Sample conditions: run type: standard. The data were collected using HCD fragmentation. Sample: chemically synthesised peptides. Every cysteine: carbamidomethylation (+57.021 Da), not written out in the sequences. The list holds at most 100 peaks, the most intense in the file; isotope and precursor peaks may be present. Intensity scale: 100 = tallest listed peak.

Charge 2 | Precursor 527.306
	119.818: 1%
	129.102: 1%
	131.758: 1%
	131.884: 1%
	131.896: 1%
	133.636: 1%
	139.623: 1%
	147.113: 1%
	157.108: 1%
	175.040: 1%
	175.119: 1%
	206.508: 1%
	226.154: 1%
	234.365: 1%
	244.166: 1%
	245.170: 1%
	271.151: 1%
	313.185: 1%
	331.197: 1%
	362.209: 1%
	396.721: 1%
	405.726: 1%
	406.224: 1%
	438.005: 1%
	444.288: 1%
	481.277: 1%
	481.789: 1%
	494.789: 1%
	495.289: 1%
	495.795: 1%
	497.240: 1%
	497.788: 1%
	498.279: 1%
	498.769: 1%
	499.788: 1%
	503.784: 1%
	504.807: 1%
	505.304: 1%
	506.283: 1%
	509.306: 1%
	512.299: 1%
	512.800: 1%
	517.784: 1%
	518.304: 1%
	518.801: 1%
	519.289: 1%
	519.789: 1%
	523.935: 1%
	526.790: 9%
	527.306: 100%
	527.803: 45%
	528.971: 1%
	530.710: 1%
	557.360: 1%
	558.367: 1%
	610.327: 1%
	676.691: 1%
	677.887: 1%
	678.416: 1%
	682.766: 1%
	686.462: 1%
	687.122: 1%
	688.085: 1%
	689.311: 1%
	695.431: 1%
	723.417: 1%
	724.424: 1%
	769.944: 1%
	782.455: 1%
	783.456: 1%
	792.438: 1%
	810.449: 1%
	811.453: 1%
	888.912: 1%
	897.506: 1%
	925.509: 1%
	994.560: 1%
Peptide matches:
1. RNPELLSPK (very strong)
Explained intensity: 93%
Measured neutral mass: 1052.597 Da
Residues whose order the peaks leave open: P3-E4
Annotation: 147.11 y1 | 244.17 y2 | 331.20 y3 | 444.29 y4 | 557.36 y5 | 783.46 y7 | 897.51 y8 | 271.15 b2 | 497.24 b4 | 610.33 b5 | 723.42 b6 | 362.21 b6(2+) | 810.45 b7 | 405.73 b7(2+) | 129.10 y1-H2O | 226.15 y2-H2O | 313.19 y3-H2O | 792.44 b7-H2O | 396.72 b7-H2O(2+) | 782.46 a7 | 518.30 precursor-H2O(2+) | 527.31 precursor(2+) | 245.17 y2 isotope | 406.22 b7(2+) isotope | 518.80 precursor-H2O(2+) isotope | 527.80 precursor(2+) isotope | 558.37 y5 isotope | 724.42 b6 isotope | 811.45 b7 isotope